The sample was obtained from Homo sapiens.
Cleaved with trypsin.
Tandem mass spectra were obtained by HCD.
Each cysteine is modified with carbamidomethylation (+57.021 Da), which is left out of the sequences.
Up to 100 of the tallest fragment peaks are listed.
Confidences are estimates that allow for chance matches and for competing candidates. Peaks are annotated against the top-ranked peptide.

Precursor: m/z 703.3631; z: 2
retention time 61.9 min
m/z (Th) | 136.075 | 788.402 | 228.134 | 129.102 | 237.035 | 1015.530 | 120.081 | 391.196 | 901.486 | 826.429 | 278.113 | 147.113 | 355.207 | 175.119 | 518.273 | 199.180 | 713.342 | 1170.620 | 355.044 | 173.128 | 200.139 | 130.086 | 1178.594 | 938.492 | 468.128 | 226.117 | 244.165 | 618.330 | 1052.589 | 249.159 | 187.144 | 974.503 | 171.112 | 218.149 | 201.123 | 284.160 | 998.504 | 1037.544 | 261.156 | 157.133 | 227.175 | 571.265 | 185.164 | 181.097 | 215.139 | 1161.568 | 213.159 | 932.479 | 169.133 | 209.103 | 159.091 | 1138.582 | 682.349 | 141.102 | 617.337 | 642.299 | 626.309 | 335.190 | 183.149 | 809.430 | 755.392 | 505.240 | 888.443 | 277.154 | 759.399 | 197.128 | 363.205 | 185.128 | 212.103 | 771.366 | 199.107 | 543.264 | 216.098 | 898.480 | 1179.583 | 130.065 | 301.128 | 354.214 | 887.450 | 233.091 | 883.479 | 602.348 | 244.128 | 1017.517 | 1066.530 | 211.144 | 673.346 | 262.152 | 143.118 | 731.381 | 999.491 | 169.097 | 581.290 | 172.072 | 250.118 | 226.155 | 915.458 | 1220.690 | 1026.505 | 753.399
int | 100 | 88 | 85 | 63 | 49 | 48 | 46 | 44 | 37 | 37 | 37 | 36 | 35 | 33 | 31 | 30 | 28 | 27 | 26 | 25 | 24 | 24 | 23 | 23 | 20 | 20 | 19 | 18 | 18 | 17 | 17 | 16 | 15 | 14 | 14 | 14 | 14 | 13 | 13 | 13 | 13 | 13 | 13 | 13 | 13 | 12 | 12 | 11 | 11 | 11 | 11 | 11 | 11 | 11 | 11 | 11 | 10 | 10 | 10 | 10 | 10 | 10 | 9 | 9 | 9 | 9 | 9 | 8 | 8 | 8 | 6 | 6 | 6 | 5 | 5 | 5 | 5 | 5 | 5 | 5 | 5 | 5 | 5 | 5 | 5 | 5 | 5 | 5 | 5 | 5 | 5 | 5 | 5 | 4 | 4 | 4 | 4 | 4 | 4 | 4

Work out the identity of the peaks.
immonium Y: 136.075
y7: 788.402
b2: 228.134
y1-18: 129.102
y9: 1015.530
b3: 391.196
y8: 901.486
int(YN): 278.113
y1: 147.113
y3: 355.207
y4: 518.273
a2: 200.139
y1-17: 130.086
y10: 1178.594
b5: 618.330
int(LY-28): 249.159
int(IG): 171.112
y2: 218.149
y2-17: 201.123
y9-17: 998.504
y10-17: 1161.568
int(HA): 209.103
y5: 617.337
b4: 505.240
int(LY): 277.154
a3: 363.205
int(YH): 301.128
int(IG-28): 143.118
y6: 731.381
y10-17(2+): 581.290
int(GN): 172.072
int(YN-28): 250.118

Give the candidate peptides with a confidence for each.
[Carbamyl]-ALYNIGNVYHAK
Probability correct: 0.85
Close rivals: [Carbamyl]-ALYNLGNVYHAK, probability 0.15
The I/L forms fit the peaks equally well.

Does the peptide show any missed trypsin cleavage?
Missed sites: 0.

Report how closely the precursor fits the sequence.
Expected m/z 703.3648; deviation -2.4 ppm.